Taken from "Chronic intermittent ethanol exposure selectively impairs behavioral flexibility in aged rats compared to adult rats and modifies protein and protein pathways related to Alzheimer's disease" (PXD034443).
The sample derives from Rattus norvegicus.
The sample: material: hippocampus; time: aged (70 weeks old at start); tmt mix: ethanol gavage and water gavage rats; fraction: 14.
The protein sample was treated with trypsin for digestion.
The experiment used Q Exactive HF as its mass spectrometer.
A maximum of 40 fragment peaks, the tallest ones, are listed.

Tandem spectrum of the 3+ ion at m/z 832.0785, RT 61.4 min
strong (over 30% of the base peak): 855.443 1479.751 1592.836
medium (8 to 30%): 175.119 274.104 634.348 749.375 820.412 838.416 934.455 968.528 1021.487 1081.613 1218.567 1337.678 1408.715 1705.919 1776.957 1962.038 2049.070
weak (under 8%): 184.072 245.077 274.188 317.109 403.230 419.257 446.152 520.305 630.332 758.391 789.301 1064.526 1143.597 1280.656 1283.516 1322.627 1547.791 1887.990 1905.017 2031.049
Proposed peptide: [TMTpro]-NTNDANSC[Trioxidation]QIIIPQNQVNR - fairly high
Modifications: a TMTpro tag on the N-terminus and trioxidation on C8
Chemical formula: C94[13C]7H169N31[15N]2O38S
Calculated mass: 2493.2203 Da
Intensity explained: 46%
Backbone bonds with an ion: 13 of 18
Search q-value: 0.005
Measured neutral mass: 2493.214 Da
Residues whose order the peaks leave open: C8-I10, N15-N18
Peak annotations: 175.119 (y1 +R) | 630.332 (y5) | 758.391 (y6 +Q) | 855.443 (y7 +P) | 968.528 (y8 +I) | 1081.613 (y9 +I) | 419.257 (b1 +[TMTpro]-N) | 520.305 (b2 +T) | 634.348 (b3 +N) | 749.375 (b4 +D) | 820.412 (b5 +A) | 934.455 (b6 +N) | 1021.487 (b7 +S) | 838.416 (y7-NH3) | 1283.516 (b9-NH3)